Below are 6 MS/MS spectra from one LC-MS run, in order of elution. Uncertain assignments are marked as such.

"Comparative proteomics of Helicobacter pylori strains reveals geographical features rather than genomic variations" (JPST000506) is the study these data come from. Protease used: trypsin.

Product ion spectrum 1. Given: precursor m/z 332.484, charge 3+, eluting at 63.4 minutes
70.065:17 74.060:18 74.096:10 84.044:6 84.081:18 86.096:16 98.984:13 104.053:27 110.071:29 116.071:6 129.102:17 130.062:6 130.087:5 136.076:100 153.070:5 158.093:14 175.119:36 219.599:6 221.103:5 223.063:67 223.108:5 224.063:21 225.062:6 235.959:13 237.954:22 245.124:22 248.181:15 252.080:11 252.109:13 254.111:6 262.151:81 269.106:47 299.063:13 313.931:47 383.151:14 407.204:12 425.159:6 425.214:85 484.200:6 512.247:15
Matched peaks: y1 +R 175.119, y2 +S 262.151, y3 +Y 425.214, y4 +S 512.247, b2 +MH 269.106, b3 +N 383.151, b4 +T 484.200, y1-17 158.093, y2-17 245.124, y3-18 407.204, int(HN) 252.109, immonium T 74.060, immonium M 104.053, immonium H 110.071, immonium Y 136.076
Proposed sequence: MHNTSYSR
Conf.: near certain, 99%

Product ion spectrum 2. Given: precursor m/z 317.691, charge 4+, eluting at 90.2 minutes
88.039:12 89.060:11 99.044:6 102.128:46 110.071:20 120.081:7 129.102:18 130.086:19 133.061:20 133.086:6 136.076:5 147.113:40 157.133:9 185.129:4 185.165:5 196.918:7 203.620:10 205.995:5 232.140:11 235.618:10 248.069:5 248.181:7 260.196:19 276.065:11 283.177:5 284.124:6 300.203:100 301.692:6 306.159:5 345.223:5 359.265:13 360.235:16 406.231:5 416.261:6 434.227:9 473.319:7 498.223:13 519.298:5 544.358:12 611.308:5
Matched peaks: y1 +K 147.113, y3 +GR 360.235, y4 +I 473.319, y5 +A 544.358, b4 498.223, b5 +I 611.308, b5^2 306.159, y1-18 129.102, y1-17 130.086, b4-64 434.227, precursor-64^4 301.692, immonium H 110.071
Proposed sequence: M(ox)RGHIIAIGRK
Conf.: near certain, 99%

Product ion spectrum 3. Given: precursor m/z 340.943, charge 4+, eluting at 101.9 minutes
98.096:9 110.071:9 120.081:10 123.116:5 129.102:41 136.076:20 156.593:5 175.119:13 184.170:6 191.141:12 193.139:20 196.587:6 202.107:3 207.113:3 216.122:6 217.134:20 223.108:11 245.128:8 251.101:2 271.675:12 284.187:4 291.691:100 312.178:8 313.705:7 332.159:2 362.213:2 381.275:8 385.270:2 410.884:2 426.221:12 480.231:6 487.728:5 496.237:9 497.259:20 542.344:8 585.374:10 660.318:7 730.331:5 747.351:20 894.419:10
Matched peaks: y1 +R 175.119, y2 +H 312.178, y2^2 156.593, y3 +N 426.221, y4 +A 497.259, y5 +Y 660.318, y6 +S 747.351, y7 +F 894.419, y8^2 +P 496.237, y4-17 480.231, y6-17 730.331, y8-17^2 487.728, int(PFS) 332.159, immonium H 110.071, immonium F 120.081, immonium Y 136.076
Proposed sequence: IKKPFSYANHR
Conf.: near certain, 99%

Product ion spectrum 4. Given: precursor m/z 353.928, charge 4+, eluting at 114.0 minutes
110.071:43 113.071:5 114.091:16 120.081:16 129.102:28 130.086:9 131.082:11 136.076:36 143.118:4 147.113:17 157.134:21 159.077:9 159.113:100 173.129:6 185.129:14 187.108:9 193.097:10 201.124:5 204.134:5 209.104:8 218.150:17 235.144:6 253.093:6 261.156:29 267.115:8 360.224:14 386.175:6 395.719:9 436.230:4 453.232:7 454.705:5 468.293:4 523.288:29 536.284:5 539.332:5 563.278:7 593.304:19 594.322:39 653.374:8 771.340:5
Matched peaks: y1 +K 147.113, y2 +A 218.150, y4 +LH 468.293, y5 +A 539.332, y6 +N 653.374, y7^2 +H 395.719, y8^2 +D 453.232, y10^2 +GY 563.278, b2 +SV 187.108, y1-18 129.102, y1-17 130.086, y2-17 201.124, a2 159.113, int(TG-28) 131.082, int(AL-28) 157.134, int(TG) 159.077, int(AL) 185.129, int(HA) 209.104, int(DH) 253.093, int(HNAL) 436.230, immonium H 110.071, immonium Y 136.076
Proposed sequence: SVTGYDHNALHAK
Conf.: near certain, 99%

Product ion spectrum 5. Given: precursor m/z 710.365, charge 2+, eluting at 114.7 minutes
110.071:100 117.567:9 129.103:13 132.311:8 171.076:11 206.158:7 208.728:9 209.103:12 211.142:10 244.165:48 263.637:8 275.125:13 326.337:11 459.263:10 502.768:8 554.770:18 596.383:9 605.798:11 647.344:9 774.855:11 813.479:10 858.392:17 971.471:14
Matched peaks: y2 +PK 244.165, y7 858.392, y8 +L 971.471, y9^2 +H 554.770, b2 +PL 211.142, y1-18 129.103, immonium H 110.071
Proposed sequence: PLTHLNEENQPK
Conf.: very likely, 90%

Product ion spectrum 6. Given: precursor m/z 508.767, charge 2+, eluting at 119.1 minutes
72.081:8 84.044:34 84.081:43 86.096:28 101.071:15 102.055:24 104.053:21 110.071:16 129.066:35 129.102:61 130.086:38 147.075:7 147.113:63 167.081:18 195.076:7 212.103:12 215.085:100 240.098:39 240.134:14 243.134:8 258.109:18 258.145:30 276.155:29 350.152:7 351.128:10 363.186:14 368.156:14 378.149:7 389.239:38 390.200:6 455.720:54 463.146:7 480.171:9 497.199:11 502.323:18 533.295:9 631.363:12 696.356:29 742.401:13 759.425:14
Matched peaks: y1 +K 147.113, y2 +E 276.155, y3 +L 389.239, y4 +I 502.323, y5 +E 631.363, y6 +Q 759.425, b2 +EQ 258.109, y1-18 129.102, y1-17 130.086, y2-18 258.145, y6-17 742.401, b2-18 240.098, b3-18 368.156, b4-18 497.199, a1 102.055, int(EI) 243.134, immonium E-18 84.044, immonium K-17 84.081, immonium L/I 86.096, immonium Q 101.071
Proposed sequence: EQQEILEK
Conf.: likely, 65%
Other candidates: EQQELLEK (long shot, 35%)